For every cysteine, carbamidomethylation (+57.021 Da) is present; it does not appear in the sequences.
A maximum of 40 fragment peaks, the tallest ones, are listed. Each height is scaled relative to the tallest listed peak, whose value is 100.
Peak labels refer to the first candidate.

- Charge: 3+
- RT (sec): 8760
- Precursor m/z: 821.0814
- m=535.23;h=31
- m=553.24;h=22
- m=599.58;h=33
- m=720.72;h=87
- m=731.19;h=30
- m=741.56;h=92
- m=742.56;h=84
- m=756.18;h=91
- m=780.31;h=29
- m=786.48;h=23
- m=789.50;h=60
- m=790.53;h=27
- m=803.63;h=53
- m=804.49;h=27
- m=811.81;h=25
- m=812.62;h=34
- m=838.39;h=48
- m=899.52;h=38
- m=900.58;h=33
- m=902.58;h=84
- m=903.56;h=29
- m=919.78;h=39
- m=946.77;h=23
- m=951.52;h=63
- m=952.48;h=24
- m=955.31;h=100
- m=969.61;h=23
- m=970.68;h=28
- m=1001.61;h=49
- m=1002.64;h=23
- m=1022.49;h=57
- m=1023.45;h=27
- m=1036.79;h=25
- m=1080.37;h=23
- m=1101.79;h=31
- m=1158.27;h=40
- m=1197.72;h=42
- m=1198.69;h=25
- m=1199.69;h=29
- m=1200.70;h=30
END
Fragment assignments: 535.23 [b4-H2O], 553.24 [b4], 599.58 [y12++], 720.72 [y14++], 731.19 [b13++], 756.18 [y15++], 780.31 [b14++], 789.50 [y8], 790.53 [y8 M+1], 812.62 [y16++], 838.39 [b7], 902.58 [y9], 903.56 [y9 M+1], 919.78 [y18++], 951.52 [b17++ or b8], 955.31 [y19++], 1001.61 [y10], 1002.64 [y10 M+1], 1022.49 [b9], 1023.45 [b9 M+1], 1036.79 [y20++], 1080.37 [y21++], 1101.79 [b21++], 1158.27 [b22++], 1197.72 [y12], 1198.69 [y12 M+1]
ID: (+42.01)-MESYADVIANQPVVIDNGSGVIK (0.99)
Mods: acetylation on the N-terminus
Molecular formula: C107H173N27O37S
Explained intensity: 68%
Bonds covered: 13 of 22
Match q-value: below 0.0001
Protein: Alpha-centractin (CGI_10012333, K1Q811)
Position in protein: 1-23
Species: Magallana gigas
Observed mass: 2460.222 Da

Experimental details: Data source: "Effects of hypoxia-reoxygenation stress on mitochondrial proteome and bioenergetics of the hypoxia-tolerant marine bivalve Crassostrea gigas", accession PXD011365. The sample is from Magallana gigas. The sample: material: gill mitochondria; extract: phosphoprotein-enriched mitochondrial proteins. The peptides result from digestion with trypsin. Fragmentation technique: CID. The fragment scans are low resolution (about ±0.5 m/z).